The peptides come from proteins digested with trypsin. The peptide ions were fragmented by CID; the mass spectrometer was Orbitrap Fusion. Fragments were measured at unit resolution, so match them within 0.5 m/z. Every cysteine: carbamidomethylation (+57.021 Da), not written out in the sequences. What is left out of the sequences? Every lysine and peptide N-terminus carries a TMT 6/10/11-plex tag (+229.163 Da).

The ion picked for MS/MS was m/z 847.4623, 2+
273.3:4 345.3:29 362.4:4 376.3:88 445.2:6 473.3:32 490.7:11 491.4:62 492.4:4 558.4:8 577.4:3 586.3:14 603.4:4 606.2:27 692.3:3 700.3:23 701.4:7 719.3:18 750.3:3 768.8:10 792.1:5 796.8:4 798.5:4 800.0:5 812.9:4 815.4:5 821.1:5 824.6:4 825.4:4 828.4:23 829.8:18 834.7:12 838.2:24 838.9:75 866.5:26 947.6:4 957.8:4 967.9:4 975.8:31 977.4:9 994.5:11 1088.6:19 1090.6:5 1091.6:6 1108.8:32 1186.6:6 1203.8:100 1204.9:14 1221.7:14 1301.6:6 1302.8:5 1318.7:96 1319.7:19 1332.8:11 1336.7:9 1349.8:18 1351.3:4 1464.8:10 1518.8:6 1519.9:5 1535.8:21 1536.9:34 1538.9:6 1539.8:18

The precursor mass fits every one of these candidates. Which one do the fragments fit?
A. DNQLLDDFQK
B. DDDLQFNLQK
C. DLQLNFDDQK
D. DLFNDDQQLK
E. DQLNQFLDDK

The answer is E, DQLNQFLDDK. Matched b and y ions stand at 6 for A, 4 for B, 6 for C, 7 for D and 18 for E.

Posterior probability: 0.99
Assigned peaks:
1203.8: b8
1318.7: b9
376.3: y1
838.9: prec-H2O++
491.4: y2
473.3: b2
1108.8: y7
345.3: b1
606.2: y3
866.5: y5
828.4: b5
700.3: b4
1088.6: b7
1319.7: b9 isotope
1349.8: y9
719.3: y4
586.3: b3
1204.9: b8 isotope
1221.7: y8
1332.8: y9-NH3
994.5: y6
558.4: a3
1091.6: y7-NH3
1186.6: b8-NH3
1301.6: b9-NH3
445.2: a2
1302.8: b9-NH3 isotope
1090.6: y7-H2O
492.4: y2 isotope
947.6: a6